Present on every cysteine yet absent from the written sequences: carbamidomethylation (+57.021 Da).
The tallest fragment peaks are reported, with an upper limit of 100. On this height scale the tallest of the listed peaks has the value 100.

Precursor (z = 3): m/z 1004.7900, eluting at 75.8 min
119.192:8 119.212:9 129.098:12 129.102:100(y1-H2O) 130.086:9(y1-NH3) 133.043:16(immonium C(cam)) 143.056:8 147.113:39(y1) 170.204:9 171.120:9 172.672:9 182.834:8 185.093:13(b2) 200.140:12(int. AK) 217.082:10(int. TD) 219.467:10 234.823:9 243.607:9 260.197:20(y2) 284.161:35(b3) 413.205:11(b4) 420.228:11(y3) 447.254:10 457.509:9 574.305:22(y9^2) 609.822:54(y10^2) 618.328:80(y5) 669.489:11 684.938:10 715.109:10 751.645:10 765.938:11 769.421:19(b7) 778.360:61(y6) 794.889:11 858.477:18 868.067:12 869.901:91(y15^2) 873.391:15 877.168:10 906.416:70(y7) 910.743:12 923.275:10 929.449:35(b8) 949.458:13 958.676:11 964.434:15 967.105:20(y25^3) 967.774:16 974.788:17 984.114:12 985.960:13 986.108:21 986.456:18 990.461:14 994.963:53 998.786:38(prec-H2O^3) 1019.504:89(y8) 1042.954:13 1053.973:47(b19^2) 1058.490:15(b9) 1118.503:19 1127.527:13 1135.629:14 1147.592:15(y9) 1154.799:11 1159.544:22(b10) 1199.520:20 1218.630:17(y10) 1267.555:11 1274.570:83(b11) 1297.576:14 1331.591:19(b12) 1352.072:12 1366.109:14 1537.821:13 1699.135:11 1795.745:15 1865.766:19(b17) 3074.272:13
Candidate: (+42.01)-AAVETRVCETDGCSSEAKLQCPTCIK - high
PTMs: acetylation on the N-terminus | Chemical formula: C120H202N36O46S4 | Explained intensity: 62% | Bonds covered: 19 of 25 | Neutral mass: 3011.348 Da

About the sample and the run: The sample comes from Homo sapiens. Digestion protease: trypsin. Fragmentation | HCD.